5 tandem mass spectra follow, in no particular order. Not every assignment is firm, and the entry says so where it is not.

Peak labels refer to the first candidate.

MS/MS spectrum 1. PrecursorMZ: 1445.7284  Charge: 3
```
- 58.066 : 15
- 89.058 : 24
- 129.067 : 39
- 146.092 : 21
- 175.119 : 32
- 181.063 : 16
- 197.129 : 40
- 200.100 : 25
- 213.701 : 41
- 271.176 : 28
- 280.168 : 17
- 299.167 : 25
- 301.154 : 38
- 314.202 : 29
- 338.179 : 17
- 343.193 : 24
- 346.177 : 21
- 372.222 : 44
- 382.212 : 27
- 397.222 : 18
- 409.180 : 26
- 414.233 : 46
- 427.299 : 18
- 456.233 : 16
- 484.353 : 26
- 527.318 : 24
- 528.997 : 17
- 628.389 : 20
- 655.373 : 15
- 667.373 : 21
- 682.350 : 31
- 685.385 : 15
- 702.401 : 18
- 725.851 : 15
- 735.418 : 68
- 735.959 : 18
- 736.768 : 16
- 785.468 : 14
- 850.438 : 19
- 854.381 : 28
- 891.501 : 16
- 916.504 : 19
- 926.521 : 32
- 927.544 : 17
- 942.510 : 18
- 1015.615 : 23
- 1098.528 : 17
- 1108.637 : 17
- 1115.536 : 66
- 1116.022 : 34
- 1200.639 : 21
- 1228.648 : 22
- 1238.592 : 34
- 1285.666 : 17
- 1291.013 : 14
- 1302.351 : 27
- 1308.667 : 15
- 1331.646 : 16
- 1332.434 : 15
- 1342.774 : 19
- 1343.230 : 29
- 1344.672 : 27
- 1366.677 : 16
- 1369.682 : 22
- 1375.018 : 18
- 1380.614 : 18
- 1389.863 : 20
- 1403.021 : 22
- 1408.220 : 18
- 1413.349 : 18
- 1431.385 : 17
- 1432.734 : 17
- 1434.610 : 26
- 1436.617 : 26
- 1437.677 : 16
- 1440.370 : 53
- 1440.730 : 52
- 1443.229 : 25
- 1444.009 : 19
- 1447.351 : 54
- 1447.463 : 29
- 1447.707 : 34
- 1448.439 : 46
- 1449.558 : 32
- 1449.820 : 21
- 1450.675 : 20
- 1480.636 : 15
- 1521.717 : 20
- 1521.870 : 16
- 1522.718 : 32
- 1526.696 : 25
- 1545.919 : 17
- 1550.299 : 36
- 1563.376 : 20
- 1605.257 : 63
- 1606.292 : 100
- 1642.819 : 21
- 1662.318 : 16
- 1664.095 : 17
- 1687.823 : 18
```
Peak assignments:
| m/z | ion |
|---|---|
| 175.119 | y1 |
| 197.129 | b2-H2O |
| 338.179 | y2 |
| 343.193 | b3 |
| 409.180 | int(N(deam)GHV) |
| 414.233 | b4 |
| 527.318 | b5 |
| 667.373 | b7-H2O |
| 685.385 | b7 |
| 725.851 | y13 2+ |
| 735.418 | y6 |
| 850.438 | y7 |
| 926.521 | b9 |
| 1108.637 | b11-H2O |
| 1115.536 | y21 2+ |
| 1228.648 | b23 2+ |
| 1238.592 | y11 |
| 1285.666 | b24 2+ |
| 1443.229 | b27 2+ |
| 1450.675 | y13 |
| 1521.717 | y14 |
| 1522.718 | y14 isotope |
| 1605.257 | y29 2+ |
Call: LTQALTGQLSIPIKFEYSN(deam)GHVGNLMAPDSVSDDGLNIYR, 55% / LTQALTGQLSIPIKFEYSNGHVGN(deam)LMAPDSVSDDGLNIYR, 25%
The peaks do not settle the modification site.

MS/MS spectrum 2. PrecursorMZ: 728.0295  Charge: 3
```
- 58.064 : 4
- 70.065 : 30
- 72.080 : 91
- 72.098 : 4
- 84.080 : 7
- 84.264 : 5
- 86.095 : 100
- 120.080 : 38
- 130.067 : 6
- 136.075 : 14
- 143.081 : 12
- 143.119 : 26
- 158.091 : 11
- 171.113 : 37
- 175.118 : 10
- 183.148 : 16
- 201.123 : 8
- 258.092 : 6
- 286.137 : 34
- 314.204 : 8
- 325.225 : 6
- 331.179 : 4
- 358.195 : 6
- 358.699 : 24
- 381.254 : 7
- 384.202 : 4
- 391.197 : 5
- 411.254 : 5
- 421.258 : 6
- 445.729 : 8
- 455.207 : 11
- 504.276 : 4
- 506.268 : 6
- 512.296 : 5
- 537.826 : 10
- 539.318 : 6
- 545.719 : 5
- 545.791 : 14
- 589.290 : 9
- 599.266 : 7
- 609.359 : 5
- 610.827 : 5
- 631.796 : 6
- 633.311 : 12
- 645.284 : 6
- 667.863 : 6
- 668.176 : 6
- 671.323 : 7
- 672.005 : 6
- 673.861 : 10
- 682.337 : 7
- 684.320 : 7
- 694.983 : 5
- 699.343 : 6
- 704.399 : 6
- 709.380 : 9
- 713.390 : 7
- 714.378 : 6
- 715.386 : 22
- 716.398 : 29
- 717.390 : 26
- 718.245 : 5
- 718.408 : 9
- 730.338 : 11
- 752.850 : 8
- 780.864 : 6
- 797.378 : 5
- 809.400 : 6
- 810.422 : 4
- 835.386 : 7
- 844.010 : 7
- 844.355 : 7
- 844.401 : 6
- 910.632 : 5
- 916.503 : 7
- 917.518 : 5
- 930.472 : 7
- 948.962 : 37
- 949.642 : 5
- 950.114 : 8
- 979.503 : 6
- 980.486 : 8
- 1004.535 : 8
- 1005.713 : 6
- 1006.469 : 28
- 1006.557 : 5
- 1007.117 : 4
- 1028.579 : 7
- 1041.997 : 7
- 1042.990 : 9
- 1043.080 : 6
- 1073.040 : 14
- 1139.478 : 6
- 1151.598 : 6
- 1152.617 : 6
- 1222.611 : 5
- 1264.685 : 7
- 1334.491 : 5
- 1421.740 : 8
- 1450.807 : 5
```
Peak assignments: no assignments
Call: none found

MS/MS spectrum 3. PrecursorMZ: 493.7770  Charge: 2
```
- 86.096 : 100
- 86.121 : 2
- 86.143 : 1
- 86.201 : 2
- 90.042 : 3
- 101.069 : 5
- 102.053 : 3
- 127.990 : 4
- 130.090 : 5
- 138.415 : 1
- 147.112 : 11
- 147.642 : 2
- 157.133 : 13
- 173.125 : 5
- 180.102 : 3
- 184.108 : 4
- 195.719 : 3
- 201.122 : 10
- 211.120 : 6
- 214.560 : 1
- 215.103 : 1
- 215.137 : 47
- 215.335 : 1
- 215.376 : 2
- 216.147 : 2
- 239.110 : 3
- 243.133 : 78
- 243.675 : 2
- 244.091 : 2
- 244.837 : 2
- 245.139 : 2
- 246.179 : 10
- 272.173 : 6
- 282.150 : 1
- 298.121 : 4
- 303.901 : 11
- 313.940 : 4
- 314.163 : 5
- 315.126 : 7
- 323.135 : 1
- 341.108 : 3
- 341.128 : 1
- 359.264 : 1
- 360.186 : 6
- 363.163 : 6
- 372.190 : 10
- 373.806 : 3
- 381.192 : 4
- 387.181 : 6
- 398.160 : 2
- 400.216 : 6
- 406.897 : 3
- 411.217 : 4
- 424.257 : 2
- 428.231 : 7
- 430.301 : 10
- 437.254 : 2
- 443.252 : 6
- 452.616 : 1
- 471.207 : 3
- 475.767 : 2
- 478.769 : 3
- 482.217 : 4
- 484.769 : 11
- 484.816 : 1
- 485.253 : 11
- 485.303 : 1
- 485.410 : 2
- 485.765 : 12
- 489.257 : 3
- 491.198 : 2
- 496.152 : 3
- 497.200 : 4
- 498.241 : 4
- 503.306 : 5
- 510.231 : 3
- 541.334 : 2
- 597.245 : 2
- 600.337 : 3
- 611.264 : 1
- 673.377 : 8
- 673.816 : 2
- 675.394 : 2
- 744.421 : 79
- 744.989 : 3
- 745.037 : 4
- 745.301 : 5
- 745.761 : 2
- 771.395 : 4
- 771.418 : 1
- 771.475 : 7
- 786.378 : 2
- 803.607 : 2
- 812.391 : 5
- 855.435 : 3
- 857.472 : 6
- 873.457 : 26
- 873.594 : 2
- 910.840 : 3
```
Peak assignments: no assignments
Call: none found

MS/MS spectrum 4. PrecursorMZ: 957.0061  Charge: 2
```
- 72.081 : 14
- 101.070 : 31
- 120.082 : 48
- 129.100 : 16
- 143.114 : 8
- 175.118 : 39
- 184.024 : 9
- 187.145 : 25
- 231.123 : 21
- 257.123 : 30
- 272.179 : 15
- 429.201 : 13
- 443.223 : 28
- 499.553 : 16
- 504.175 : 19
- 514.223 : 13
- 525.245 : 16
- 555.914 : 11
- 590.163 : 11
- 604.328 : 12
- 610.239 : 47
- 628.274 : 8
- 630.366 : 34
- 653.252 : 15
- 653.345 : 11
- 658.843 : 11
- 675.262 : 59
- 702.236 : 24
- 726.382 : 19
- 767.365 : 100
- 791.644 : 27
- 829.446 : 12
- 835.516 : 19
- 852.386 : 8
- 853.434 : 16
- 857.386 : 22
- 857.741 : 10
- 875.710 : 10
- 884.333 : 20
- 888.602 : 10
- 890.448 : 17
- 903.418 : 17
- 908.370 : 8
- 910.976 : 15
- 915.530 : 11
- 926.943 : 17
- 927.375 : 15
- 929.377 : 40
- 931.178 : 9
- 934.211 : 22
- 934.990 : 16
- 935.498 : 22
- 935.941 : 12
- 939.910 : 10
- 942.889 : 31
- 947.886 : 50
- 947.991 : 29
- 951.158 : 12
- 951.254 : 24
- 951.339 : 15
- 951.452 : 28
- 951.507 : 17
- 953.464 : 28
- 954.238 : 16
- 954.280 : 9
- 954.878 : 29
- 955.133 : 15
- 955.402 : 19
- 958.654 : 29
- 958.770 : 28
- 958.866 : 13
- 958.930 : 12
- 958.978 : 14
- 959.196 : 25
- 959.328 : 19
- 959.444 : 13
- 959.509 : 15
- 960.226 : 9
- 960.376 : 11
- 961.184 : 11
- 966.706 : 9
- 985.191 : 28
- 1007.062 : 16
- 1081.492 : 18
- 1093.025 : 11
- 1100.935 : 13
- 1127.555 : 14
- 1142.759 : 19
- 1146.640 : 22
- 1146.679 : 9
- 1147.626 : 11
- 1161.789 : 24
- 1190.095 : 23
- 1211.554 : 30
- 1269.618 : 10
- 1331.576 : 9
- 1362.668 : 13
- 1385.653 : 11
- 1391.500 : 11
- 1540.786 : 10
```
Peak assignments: no assignments
Call: unidentified

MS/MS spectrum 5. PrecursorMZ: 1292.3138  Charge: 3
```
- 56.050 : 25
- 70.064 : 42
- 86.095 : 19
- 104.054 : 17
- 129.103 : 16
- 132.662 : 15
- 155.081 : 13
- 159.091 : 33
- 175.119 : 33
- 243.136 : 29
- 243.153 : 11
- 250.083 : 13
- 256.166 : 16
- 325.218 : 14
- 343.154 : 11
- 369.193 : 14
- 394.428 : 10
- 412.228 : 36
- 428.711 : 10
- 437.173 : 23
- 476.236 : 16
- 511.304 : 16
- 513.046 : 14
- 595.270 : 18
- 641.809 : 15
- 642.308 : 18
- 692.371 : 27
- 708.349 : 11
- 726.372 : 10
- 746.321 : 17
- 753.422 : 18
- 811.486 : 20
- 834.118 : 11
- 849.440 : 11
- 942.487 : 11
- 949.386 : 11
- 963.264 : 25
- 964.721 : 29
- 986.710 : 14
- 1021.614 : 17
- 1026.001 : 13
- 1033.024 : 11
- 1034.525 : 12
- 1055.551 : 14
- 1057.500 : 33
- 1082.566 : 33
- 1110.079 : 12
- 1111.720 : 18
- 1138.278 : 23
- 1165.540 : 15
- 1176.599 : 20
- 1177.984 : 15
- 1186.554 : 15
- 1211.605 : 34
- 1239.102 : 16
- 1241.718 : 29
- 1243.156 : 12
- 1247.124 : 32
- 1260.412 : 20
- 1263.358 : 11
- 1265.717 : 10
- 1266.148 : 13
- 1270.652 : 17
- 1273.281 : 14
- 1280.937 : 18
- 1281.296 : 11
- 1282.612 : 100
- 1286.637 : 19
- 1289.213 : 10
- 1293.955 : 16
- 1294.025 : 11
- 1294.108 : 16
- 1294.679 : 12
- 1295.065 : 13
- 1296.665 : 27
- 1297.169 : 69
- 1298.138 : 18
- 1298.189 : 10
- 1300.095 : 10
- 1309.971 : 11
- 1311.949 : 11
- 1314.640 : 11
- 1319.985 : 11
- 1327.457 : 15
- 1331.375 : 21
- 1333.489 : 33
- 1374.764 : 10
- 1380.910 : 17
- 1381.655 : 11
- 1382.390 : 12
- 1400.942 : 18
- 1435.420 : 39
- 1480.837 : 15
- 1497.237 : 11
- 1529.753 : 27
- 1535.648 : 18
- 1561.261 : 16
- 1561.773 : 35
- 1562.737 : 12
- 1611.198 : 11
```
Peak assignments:
| m/z | ion |
|---|---|
| 70.064 | imm. P |
| 86.095 | imm. L/I |
| 104.054 | imm. M |
| 159.091 | imm. W |
| 175.119 | y1 |
| 243.136 | b2 |
| 325.218 | int(PKV) |
| 412.228 | int(WPK) |
| 595.270 | y5 |
| 641.809 | y12 2+ |
| 642.308 | y12 2+ isotope |
| 708.349 | y6 |
| 753.422 | b6 |
| 1034.525 | b9-NH3 |
| 1057.500 | y9 |
| 1247.124 | b20 2+ |
| 1282.612 | y12 |
| 1296.665 | b21 2+ |
| 1297.169 | b21 2+ isotope |
| 1561.261 | y27 2+ |
| 1561.773 | y27 2+ isotope |
Call: LEWPKVPSNVRSVVEWFYEFVPGAAFMLGFSER selected as M+1, 55%

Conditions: The protease used was trypsin. The method of fragmentation was CID.